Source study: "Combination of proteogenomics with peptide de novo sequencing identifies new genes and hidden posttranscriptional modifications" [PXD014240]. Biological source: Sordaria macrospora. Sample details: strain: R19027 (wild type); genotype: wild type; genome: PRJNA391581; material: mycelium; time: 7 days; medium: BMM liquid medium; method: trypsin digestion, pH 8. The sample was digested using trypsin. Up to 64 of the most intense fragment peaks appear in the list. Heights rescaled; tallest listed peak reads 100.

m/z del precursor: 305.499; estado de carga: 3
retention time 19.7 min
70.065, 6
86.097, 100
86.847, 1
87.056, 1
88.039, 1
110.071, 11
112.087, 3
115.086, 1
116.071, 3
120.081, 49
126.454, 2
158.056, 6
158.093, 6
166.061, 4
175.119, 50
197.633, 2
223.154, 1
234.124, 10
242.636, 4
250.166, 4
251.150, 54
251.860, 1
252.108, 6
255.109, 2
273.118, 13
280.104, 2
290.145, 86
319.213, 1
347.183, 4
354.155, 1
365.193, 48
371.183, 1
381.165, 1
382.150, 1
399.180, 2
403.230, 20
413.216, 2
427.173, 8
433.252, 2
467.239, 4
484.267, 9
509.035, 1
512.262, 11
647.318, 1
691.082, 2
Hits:
1. LHNFLDR	99%
PTMs: none
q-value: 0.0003
Protein: aldehyde dehydrogenase (NAD(+)) (SMACR_01396, A0A8S8ZVP3)
Position in protein: 132-138
Species: Sordaria macrospora
Ions assigned:
mz,ion
86.097,immonium L/I
290.145,y2
251.150,b2
175.119,y1
120.081,immonium F
365.193,b3
403.230,y3
273.118,y2-NH3
512.262,b4
110.071,immonium H
484.267,a4
158.093,y1-NH3
252.108,int HN
347.183,b3-H2O
112.087,immonium R-NH3
399.180,int HNF
87.056,immonium N
88.039,immonium D
647.318,y5-NH3
223.154,a2